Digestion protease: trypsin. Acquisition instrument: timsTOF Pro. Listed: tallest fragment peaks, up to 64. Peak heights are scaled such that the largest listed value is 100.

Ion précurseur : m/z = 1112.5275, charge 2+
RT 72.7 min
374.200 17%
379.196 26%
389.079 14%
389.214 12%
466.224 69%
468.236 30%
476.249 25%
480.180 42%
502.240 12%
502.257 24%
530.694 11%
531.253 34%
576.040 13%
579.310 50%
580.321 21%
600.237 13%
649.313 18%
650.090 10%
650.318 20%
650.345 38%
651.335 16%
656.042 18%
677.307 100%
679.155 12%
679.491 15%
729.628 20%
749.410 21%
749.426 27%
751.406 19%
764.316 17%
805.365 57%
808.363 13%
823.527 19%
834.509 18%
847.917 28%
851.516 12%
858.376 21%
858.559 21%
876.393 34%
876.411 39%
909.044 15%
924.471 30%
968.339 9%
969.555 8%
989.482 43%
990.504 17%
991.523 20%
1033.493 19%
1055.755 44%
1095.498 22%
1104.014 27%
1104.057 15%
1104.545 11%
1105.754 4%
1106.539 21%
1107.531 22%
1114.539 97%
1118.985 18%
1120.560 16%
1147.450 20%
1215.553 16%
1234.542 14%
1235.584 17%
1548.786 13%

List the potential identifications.
GTEEIFQALEDNQVALSTMK - confident, 99%

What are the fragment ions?
379.20 is y3 | 389.21 is internal IFQ | 466.22 is y4 | 579.31 is y5 | 649.31 is a6 | 650.35 is y6 | 677.31 is b6 | 749.43 is y7 | 805.37 is b7 | 847.92 is y15^2 | 858.38 is b8-H2O | 876.41 is b8 | 989.48 is b9 | 991.52 is y9 | 1033.49 is y18^2 | 1104.01 is precursor-NH3^2 | 1106.54 is y10 | 1215.55 is b11-H2O | 1235.58 is y11

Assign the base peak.
For m/z 677.307, the assignment is b6: the first 6 residues (GTEEIF), charge 1+.